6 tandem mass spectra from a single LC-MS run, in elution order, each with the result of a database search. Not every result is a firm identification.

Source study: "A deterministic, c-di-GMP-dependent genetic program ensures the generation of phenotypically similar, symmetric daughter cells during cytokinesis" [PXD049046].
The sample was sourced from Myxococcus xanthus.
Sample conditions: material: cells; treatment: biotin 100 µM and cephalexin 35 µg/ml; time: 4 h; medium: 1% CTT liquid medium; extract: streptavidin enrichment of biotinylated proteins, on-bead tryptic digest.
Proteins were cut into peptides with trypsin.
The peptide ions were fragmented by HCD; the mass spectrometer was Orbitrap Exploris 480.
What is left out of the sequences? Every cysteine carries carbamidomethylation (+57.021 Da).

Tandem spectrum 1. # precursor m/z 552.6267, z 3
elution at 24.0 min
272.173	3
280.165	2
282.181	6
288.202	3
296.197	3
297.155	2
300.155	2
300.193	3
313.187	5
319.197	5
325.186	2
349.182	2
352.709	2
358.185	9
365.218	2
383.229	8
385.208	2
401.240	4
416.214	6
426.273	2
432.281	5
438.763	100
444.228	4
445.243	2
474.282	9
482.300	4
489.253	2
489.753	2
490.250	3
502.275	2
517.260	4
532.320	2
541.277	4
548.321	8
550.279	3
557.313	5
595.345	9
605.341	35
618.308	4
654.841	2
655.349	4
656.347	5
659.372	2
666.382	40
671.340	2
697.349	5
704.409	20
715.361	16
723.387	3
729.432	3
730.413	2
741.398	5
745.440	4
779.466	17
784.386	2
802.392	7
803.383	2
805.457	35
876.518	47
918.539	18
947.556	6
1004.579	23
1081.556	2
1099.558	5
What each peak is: no ion series assigned
Call: unknown
Precursor neutral mass: 1654.858 Da
Some peaks fit a peptide that may have been co-isolated: VGAPIAYLTAK (2+, m/z 552.33): 319.197 y_3 | 325.186 b_4 | 432.281 y_4 | 595.345 y_5 | 666.382 y_6 | 779.466 y_7 | 876.518 y_8 | 947.556 y_9 | 1004.579 y_10

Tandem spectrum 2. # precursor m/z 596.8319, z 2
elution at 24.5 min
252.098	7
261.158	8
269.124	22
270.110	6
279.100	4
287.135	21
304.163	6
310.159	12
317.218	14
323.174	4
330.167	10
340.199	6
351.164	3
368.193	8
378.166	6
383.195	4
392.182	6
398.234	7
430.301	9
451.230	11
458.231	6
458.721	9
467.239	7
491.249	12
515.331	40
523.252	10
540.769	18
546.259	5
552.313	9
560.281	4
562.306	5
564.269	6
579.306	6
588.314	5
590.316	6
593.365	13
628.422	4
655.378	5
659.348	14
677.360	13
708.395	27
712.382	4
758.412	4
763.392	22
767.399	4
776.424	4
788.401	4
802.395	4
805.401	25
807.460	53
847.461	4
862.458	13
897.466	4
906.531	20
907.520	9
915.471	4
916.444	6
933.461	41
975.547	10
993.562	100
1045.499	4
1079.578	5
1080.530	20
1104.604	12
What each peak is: no ion series assigned
Call: unidentified
Precursor neutral mass: 1191.649 Da

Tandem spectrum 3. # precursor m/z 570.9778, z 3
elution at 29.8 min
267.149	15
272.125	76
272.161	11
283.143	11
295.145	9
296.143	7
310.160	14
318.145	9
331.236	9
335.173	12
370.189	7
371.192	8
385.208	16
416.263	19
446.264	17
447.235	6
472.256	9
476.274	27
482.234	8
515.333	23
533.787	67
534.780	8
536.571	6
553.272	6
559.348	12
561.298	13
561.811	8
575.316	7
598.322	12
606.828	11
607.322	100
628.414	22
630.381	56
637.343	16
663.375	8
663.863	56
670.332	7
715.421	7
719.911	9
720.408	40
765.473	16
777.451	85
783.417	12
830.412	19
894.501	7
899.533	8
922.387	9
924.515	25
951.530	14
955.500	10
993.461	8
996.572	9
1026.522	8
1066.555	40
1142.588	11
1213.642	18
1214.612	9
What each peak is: no ion series assigned
Call: unassigned
Precursor neutral mass: 1709.912 Da
Some peaks fit a peptide that may have been co-isolated: GSAFFAIDLAK (2+, m/z 570.31): 331.236 y_3 | 446.264 y_4 | 559.348 y_5 | 630.381 y_6 | 777.451 y_7 | 924.515 y_8

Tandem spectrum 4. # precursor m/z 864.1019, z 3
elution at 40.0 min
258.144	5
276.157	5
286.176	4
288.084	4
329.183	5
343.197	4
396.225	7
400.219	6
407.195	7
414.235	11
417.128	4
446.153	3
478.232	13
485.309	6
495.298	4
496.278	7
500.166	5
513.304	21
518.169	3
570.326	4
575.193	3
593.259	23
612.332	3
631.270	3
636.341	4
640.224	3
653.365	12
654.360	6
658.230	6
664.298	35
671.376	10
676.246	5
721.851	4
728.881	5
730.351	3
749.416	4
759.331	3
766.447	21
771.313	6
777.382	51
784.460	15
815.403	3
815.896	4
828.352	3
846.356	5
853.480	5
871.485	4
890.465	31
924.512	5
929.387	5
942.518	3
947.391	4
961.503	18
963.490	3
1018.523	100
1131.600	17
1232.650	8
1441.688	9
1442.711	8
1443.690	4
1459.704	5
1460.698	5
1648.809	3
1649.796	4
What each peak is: no ion series assigned
Call: unknown
Precursor neutral mass: 2589.284 Da
Some peaks fit a peptide that may have been co-isolated: AITQVGTISANGDETIGAIIADAMEK (3+, m/z 863.77): 276.157 y_2 | 286.176 b_3 | 407.195 y_3 | 414.235 b_4 | 478.232 y_4 | 513.304 b_5 | 570.326 b_6 | 593.259 y_5 | 664.298 y_6 | 671.376 b_7 | 777.382 y_7 | 784.460 b_8 | 871.485 b_9 | 890.465 y_8 | 961.503 y_9 | 1018.523 y_10 | 1232.650 y_12

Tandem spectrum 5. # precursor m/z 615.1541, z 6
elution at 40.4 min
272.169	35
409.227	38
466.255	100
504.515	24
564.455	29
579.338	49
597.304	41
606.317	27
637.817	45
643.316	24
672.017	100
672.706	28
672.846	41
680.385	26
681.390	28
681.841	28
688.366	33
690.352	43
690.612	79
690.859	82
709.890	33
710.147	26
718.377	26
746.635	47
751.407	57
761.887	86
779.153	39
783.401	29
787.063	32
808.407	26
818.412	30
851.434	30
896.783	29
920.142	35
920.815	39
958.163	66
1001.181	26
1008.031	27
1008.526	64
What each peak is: no ion series assigned
Call: unknown
Precursor neutral mass: 3684.881 Da
Some peaks fit a peptide that may have been co-isolated: LEITTEELANTIHAHPTLSEIVHEGAEATLGHPR (6+, m/z 615.32): 272.169 y_2 | 409.227 y_3 | 466.255 y_4 | 579.338 y_5 | 680.385 y_6 | 1008.526 y_10

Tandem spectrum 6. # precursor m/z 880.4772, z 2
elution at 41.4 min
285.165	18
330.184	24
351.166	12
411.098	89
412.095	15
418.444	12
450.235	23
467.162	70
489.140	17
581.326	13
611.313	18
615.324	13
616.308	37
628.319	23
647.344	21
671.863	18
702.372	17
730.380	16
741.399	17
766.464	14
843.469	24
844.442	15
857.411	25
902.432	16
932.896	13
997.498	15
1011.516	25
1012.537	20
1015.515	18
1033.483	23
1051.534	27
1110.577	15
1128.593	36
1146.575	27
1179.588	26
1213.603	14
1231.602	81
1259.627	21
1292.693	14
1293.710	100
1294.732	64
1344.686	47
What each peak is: no ion series assigned
Call: not identified
Precursor neutral mass: 1758.940 Da